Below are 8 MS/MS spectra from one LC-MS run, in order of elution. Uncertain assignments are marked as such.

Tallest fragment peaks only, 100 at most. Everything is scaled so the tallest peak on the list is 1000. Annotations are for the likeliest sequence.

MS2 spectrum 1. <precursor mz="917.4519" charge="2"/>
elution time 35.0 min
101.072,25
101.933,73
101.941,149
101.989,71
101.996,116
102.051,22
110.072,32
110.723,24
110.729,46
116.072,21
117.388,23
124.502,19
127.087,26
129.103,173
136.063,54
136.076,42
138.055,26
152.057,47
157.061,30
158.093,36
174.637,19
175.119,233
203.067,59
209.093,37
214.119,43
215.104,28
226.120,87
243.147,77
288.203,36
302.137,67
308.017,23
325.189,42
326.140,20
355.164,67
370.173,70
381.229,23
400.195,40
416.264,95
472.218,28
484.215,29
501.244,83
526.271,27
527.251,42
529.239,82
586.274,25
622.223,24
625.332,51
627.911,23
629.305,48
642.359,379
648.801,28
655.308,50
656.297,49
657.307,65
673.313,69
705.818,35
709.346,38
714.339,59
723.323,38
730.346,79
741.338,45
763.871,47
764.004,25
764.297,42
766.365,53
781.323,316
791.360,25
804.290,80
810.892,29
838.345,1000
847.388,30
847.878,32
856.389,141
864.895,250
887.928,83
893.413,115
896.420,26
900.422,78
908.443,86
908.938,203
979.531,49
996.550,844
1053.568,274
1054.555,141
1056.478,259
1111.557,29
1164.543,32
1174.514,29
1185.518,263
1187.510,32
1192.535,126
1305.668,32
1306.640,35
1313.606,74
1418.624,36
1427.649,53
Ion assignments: 175.119: y(1) +R, 288.203: y(2) +L, 416.264: y(3) +Q, 642.359: y(5) +PE, 996.550: y(8) +PKE, 1305.668: y(11) +GHD, 810.892: y(14)^2+ +GEE, 400.195: b(3) +[Carbamidomethyl]-RGE, 529.239: b(4) +E, 723.323: b(6) +GH, 838.345: b(7) +D, 1192.535: b(10) +PKE, 1418.624: b(12) +PE, 158.093: y(1)-NH3, 625.332: y(5)-NH3, 979.531: y(8)-NH3, 709.346: y(12)-NH3^2+, 1174.514: b(10)-H2O, 501.244: a(4), 1164.543: a(10), 908.443: p-H2O^2+, 908.938: p-NH3^2+, 355.164: internal-PEQ, 101.072: Q immonium, 110.072: H immonium
Candidates, best first: {"[Carbamidomethyl]-RGEEGHDPKEPEQLR": 0.65, "RGEEGH[Carbamidomethyl]DPKEPEQLR": 0.05, "something unlisted": 0.30}
The site of the modification is ambiguous.

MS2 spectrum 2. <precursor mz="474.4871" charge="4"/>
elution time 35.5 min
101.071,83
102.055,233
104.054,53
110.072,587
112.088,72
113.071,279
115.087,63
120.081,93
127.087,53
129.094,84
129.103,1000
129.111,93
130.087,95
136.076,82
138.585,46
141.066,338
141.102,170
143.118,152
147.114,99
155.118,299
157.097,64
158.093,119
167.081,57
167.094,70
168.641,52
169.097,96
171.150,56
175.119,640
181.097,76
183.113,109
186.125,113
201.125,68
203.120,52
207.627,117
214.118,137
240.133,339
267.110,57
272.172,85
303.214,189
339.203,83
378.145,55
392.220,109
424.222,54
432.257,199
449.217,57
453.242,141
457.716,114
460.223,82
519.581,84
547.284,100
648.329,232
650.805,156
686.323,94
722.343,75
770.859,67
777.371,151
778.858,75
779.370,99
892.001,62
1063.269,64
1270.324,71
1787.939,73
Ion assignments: 175.119: y(1) +R, 303.214: y(2) +K, 432.257: y(3) +E, 547.284: y(4) +D, 648.329: y(5) +T, 777.371: y(6) +E, 457.716: y(7)^2+ +H, 650.805: y(10)^2+ +KEE, 686.323: y(11)^2+ +A, 778.858: y(13)^2+ +NA, 519.581: y(13)^3+, 141.066: b(2) +[Delta:H(2)C(2)]-GG, 240.133: b(3) +V, 339.203: b(4) +V, 453.242: b(5) +N, 158.093: y(1)-NH3, 207.627: y(3)-H2O^2+, 113.071: a(2), 129.103: internal-GV-CO, 157.097: internal-GV, 186.125: internal-VN-CO, 214.118: internal-VN, 267.110: internal-EH, 102.055: E immonium, 110.072: H immonium, 112.088: R-NH3 immonium
Candidates, best first: {"[Delta:H(2)C(2)]-GGVVNAAKEEHETDEKR": 0.90}
Order taken from the database: G1-G2, K8-E10

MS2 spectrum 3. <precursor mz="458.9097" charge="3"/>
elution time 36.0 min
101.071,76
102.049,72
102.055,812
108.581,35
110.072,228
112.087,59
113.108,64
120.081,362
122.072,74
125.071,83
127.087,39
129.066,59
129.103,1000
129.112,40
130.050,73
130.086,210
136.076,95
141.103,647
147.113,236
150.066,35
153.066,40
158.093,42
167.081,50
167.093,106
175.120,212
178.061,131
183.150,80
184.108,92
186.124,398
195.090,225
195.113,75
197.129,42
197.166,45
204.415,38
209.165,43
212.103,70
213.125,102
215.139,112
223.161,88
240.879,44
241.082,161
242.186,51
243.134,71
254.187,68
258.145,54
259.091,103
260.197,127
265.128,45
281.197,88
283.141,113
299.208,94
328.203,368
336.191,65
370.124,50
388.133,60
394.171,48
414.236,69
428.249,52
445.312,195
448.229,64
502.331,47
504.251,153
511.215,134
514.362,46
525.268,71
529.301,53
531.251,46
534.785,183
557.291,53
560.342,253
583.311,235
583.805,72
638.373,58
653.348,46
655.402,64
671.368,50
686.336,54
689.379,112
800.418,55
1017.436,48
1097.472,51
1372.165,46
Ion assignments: 147.113: y(1) +K, 260.197: y(2) +L, 445.312: y(4) +GK, 223.161: y(4)^2+, 560.342: y(5) +D, 689.379: y(6) +E, 186.124: b(1) +[Carbamidomethyl]-K, 299.208: b(2) +L, 428.249: b(3) +E, 557.291: b(4) +E, 686.336: b(5) +E, 129.103: y(1)-H2O, 130.086: y(1)-NH3, 242.186: y(2)-H2O, 671.368: y(6)-H2O, 336.191: y(6)-H2O^2+, 800.418: y(7)-H2O, 281.197: b(2)-H2O, 141.103: b(2)-H2O^2+, 529.301: a(4), 370.124: internal-EEE-H2O, 388.133: internal-EEE, 414.236: internal-DGKL, 102.055: E immonium
Candidates, best first: {"[Carbamidomethyl]-KLEEEEDGKLK": 0.35, "K[Carbamidomethyl]LEEEEDGKLK": 0.35, "something unlisted": 0.30}
The site of the modification is ambiguous.

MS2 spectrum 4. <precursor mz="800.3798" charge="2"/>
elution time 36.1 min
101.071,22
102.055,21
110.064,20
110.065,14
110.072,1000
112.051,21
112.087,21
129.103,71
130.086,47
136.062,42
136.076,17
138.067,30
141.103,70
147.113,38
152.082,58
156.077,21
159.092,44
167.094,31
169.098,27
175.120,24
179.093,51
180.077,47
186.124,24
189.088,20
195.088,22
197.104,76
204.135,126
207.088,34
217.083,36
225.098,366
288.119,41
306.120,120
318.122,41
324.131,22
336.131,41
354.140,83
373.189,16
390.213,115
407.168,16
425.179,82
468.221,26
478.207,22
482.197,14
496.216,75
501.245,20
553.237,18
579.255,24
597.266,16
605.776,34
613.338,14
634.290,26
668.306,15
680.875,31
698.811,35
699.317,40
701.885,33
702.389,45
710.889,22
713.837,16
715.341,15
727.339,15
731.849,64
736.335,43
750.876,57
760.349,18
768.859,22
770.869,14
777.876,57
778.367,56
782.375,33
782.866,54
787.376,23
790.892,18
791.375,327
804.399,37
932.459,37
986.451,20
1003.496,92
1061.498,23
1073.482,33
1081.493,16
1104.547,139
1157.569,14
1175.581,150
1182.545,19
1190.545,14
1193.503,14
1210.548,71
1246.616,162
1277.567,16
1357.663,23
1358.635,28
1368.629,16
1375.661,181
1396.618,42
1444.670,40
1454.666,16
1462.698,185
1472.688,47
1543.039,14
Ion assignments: no ion series assigned
Candidates, best first: no confident match

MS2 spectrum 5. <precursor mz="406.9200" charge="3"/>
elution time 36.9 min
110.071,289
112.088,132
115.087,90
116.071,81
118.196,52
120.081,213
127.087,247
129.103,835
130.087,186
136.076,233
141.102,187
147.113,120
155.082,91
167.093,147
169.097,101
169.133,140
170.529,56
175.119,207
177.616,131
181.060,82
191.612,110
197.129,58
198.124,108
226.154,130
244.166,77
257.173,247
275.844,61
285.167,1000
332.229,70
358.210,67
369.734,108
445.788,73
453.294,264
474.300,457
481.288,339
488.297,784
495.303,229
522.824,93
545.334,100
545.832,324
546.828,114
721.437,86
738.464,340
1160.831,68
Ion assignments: 147.113: y(1) +K, 474.300: y(4) +VEV, 545.334: y(5) +A, 481.288: y(9)^2+, 129.103: b(2)^2+ +KK, 130.087: y(1)-NH3
Candidates, best first: {"KKTTTIAVEVK isolated at M+1": 0.50, "something unlisted": 0.50}

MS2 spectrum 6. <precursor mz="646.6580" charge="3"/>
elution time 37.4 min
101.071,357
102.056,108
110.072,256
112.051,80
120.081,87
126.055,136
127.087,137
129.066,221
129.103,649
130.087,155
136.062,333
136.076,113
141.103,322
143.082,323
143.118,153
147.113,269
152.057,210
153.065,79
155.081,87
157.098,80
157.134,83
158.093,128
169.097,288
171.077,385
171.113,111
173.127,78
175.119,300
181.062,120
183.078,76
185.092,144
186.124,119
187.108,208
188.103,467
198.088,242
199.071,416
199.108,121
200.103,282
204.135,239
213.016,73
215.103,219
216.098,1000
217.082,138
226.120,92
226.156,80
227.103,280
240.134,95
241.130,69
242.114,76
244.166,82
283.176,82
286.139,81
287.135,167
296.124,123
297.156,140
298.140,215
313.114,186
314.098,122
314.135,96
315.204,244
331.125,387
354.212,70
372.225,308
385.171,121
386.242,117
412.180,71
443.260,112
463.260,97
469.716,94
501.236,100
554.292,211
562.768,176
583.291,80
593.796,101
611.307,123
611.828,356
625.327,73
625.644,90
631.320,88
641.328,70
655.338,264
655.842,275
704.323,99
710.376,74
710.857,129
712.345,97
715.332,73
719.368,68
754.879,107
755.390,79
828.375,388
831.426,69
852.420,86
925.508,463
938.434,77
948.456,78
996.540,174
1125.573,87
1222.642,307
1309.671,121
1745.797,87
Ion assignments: 147.113: y(1) +K, 315.204: y(3) +PA, 386.242: y(4) +A, 925.508: y(8), 463.260: y(8)^2+, 996.540: y(9) +A, 1125.573: y(10) +E, 1222.642: y(11) +P, 611.828: y(11)^2+, 1309.671: y(12) +S, 655.338: y(12)^2+, 719.368: y(13)^2+ +Q, 754.879: y(14)^2+ +A, 216.098: b(2) +NT, 331.125: b(3) +D, 501.236: b(5) +VA, 712.345: b(13)^2+, 129.103: y(1)-H2O, 130.087: y(1)-NH3, 625.327: y(6)-H2O, 554.292: y(10)-H2O^2+, 710.376: y(13)-H2O^2+, 710.857: y(13)-NH3^2+, 198.088: b(2)-H2O, 199.071: b(2)-NH3, 313.114: b(3)-H2O, 314.098: b(3)-NH3, 412.180: b(4)-H2O, 188.103: a(2), 240.134: internal-APA, 286.139: internal-DVA, 287.135: internal-AQS, 296.124: internal-SPE-H2O, 298.140: internal-PEA, 314.135: internal-SPE, 354.212: internal-APK[Carbamidomethyl], 385.171: internal-SPEA, 101.071: Q immonium, 102.056: E immonium, 655.842: y(12)^2+ isotope
Candidates, best first: {"NTDVAQSPEAPK[Carbamidomethyl]QEAPAK": 0.55, "NTDVAQSPEAPKQEAPAK[Carbamidomethyl]": 0.05, "NTDVAQSPEAPKQE[Carbamidomethyl]APAK": 0.05, "something unlisted": 0.35}
The site of the modification is ambiguous.

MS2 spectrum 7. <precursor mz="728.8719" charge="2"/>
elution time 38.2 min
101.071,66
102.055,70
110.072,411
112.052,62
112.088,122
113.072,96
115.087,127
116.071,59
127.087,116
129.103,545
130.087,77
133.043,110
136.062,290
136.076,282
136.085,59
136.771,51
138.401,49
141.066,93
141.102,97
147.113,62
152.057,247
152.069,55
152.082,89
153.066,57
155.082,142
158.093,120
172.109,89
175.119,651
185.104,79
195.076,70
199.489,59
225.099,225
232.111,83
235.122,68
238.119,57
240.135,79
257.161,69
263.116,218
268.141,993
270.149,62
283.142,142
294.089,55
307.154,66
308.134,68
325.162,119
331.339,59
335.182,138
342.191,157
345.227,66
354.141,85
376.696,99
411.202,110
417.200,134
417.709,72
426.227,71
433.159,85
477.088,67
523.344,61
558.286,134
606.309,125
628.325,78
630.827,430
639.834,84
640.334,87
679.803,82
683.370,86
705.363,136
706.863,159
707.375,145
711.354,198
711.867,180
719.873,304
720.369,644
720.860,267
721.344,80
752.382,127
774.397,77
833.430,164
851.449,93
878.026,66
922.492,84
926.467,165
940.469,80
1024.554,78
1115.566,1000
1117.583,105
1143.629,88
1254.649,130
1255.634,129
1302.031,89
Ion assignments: 175.119: y(1) +R, 606.309: y(5), 705.363: y(6) +V, 833.430: y(7) +Q, 1115.566: y(10) +PGQ, 558.286: y(10)^2+, 342.191: b(2) +[Carbamidomethyl]-QR, 752.382: b(6), 376.696: b(6)^2+, 851.449: b(7) +V, 426.227: b(7)^2+, 922.492: b(8) +A, 257.161: y(2)-NH3, 417.200: y(3)-NH3, 1254.649: y(11)-NH3, 325.162: b(2)-NH3, 417.709: b(7)-NH3^2+, 158.093: a(1), 719.873: p-H2O^2+, 720.369: p-NH3^2+, 283.142: internal-PGQ, 411.202: internal-PGQQ, 101.071: Q immonium, 112.088: R-NH3 immonium, 133.043: C(cam) immonium
Candidates, best first: {"[Carbamidomethyl]-QRPGQQVATC[Carbamidomethyl]VR": 0.70, "something unlisted": 0.30}

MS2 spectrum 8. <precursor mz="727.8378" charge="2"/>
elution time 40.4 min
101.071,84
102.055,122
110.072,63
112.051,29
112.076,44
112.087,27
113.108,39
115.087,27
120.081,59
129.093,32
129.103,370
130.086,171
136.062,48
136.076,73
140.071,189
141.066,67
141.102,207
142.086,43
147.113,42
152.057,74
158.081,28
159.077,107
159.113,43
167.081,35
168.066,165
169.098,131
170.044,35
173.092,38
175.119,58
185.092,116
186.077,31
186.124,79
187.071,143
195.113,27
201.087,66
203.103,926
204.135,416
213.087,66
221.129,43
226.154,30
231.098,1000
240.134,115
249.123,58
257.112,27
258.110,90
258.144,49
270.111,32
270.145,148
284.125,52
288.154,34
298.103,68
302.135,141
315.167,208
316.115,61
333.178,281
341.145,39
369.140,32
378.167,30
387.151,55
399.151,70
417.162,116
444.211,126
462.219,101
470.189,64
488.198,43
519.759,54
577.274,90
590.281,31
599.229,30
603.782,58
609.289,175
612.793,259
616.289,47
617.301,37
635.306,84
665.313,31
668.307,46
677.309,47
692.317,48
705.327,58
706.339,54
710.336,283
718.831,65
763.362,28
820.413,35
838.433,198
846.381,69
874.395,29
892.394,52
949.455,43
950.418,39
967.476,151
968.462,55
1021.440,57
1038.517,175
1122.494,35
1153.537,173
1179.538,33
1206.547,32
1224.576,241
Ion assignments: 147.113: y(1) +K, 333.178: y(2) +E[Carbamidomethyl], 462.219: y(3) +E, 609.289: y(4) +F, 710.336: y(5) +T, 838.433: y(6) +K, 967.476: y(7) +E, 1038.517: y(8) +A, 519.759: y(8)^2+, 1153.537: y(9) +D, 577.274: y(9)^2+, 1224.576: y(10) +A, 612.793: y(10)^2+, 677.309: y(11)^2+ +E, 231.098: b(2) +TE, 302.135: b(3) +A, 417.162: b(4) +D, 488.198: b(5) +A, 846.381: b(8) +EKT, 1122.494: b(10) +FE, 129.103: y(1)-H2O, 130.086: y(1)-NH3, 315.167: y(2)-H2O, 444.211: y(3)-H2O, 820.413: y(6)-H2O, 949.455: y(7)-H2O, 603.782: y(10)-H2O^2+, 668.307: y(11)-H2O^2+, 213.087: b(2)-H2O, 284.125: b(3)-H2O, 399.151: b(4)-H2O, 470.189: b(5)-H2O, 599.229: b(6)-H2O, 203.103: a(2), 718.831: p-H2O^2+, 159.077: internal-AD-CO, 173.092: internal-EA-CO, 187.071: internal-AD, 201.087: internal-EA, 221.129: internal-TF-CO, 240.134: internal-EK-H2O, 249.123: internal-TF, 258.110: internal-ADA, 258.144: internal-EK, 298.103: internal-EE[Carbamidomethyl]-H2O, 316.115: internal-EE[Carbamidomethyl], 378.167: internal-TFE, 387.151: internal-EADA, 102.055: E immonium, 120.081: F immonium
Candidates, best first: {"TEADAEKTFEE[Carbamidomethyl]K": 0.75, "something unlisted": 0.25}

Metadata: Species listed for the study: Escherichia coli and Homo sapiens. UV crosslinking of cells, OOPS interface enrichment of RNA-protein complexes, RNase release of proteins, tryptic digestion; nanoLC C18 50 cm, data-dependent top-20 HCD on Q Exactive (HEK293) or Orbitrap Lumos. The sample: strain: HEK-293; material: cells; method: Q Exactive, data-dependent HCD, unlabeled. Proteins were cut into peptides with trypsin. Acquired with HCD fragmentation.